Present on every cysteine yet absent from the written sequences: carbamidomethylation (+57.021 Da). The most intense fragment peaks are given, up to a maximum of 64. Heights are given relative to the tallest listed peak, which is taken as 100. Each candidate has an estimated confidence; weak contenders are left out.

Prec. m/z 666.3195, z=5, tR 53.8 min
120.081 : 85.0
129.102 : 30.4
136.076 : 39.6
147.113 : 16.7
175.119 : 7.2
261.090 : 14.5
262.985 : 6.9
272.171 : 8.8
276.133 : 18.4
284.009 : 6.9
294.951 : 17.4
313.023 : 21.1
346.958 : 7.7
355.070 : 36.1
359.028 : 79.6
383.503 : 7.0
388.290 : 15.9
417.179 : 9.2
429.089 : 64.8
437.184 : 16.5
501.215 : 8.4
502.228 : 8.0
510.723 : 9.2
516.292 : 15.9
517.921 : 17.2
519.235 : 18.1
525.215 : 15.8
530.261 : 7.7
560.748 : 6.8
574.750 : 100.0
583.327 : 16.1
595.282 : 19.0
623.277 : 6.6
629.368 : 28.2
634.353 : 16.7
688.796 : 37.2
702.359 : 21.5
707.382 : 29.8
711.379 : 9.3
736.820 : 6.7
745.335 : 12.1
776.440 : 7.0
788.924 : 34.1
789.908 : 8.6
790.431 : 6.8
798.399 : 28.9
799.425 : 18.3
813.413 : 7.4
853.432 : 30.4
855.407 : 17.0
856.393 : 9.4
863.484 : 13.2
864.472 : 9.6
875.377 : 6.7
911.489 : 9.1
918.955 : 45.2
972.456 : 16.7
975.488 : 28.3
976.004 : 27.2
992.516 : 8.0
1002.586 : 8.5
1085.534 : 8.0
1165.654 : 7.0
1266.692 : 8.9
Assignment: MKEEEEVFQPMLMEYFTYEELKDIKK
Confidence: 0.90
Modified residues: none
Theoretical neutral mass: 3326.5801 Da
Error: -5.7 ppm
Bond coverage: 11 of 25
Precursor neutral mass: 3326.561 Da
Order taken from the database: M1-V7, F8-M11, E19-D23, I24-K25
Fragment assignments:
| m/z | ion |
|---|---|
| 120.081 | imm F |
| 918.955 | y(14)++ |
| 136.076 | imm Y |
| 788.924 | y(12)++ |
| 129.102 | y(1)-H2O |
| 853.432 | y(13)++ |
| 707.382 | y(11)++ |
| 975.488 | y(15)++ |
| 147.113 | y(1) |
| 583.327 | y(9)++ |
| 388.290 | y(3) |
| 1266.692 | y(10) |
| 1002.586 | y(8) |
| 1165.654 | y(9) |
| 875.377 | b(7) |

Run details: Biological source: Homo sapiens. Ions fragmented via HCD.